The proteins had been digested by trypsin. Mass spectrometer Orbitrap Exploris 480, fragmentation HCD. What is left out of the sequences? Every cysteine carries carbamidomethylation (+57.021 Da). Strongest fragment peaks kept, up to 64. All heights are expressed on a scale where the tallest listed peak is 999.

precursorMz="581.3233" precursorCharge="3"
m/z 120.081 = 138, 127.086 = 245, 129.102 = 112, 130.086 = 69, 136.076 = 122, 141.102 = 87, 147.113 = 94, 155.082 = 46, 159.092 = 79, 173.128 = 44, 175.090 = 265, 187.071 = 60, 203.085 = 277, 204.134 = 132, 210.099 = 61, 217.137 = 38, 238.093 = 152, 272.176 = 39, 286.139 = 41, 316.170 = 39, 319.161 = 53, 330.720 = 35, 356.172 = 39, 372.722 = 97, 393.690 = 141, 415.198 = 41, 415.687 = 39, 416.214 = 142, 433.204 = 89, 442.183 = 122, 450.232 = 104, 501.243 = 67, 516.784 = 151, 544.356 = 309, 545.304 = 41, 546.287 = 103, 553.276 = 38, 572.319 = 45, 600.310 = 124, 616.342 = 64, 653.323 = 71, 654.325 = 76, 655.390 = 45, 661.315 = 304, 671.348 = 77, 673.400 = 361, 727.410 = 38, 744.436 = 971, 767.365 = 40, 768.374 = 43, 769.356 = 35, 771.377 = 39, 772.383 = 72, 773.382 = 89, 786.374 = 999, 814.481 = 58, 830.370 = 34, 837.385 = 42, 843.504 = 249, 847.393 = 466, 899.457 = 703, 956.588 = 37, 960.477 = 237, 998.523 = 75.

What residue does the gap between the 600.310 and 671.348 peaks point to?
The peaks are 71.038 apart, matching alanine (A) with residue mass 71.037.

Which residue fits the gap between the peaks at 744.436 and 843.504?
Measured gap 99.068 versus residue mass 99.068: a match to valine (V).

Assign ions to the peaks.
147.11	y(1)
544.36	y(5)
673.40	y(6)
744.44	y(7)
372.72	y(7)(2+)
843.50	y(8)
956.59	y(9)
501.24	b(4)
600.31	b(5)
671.35	b(6)
786.37	b(7)
393.69	b(7)(2+)
899.46	b(8)
450.23	b(8)(2+)
998.52	b(9)
129.10	y(1)-H2O
130.09	y(1)-NH3
655.39	y(6)-H2O
727.41	y(7)-NH3
654.33	b(6)-NH3
572.32	a(5)
187.07	int. AD
286.14	int. VAD

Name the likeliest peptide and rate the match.
NRETVADLVAEGLRAK
Reliability: 99%